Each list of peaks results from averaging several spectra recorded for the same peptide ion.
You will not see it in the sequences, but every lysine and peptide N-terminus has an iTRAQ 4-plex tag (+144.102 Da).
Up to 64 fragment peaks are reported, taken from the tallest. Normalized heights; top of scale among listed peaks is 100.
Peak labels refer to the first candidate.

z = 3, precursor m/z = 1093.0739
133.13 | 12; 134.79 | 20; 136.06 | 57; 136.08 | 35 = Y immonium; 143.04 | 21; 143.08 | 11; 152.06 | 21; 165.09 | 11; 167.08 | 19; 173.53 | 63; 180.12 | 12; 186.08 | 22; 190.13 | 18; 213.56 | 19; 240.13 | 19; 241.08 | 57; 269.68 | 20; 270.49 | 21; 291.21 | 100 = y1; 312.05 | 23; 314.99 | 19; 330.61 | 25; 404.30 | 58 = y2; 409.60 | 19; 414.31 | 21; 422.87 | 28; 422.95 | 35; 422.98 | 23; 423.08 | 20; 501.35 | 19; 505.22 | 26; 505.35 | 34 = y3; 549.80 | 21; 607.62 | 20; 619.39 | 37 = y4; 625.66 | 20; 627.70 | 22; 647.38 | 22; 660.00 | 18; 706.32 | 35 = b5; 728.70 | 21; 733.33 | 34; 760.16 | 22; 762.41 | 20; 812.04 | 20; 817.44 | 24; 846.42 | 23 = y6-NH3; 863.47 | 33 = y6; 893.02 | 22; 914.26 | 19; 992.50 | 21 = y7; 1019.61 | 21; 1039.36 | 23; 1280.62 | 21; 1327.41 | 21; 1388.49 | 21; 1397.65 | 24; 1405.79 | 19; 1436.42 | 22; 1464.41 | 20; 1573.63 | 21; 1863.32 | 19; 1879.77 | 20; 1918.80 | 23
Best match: EGM(+15.99)EVLS(+79.97)S(+79.97)DEEEEEEY(+79.97)EEDNTLK
Match confidence: 90%
Modified residues: oxidation on M3, phosphorylation on S7, phosphorylation on S8 and phosphorylation on Y16
Theoretical neutral mass: 3276.1999 Da
Intensity explained: 23%
Cleavages seen: 7 of 22
Organism: Plasmodium falciparum
Residues the ladder does not order: E1-V5, L6-Y16, E18-D19

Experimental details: Species of origin: Plasmodium falciparum. These are HCD spectra.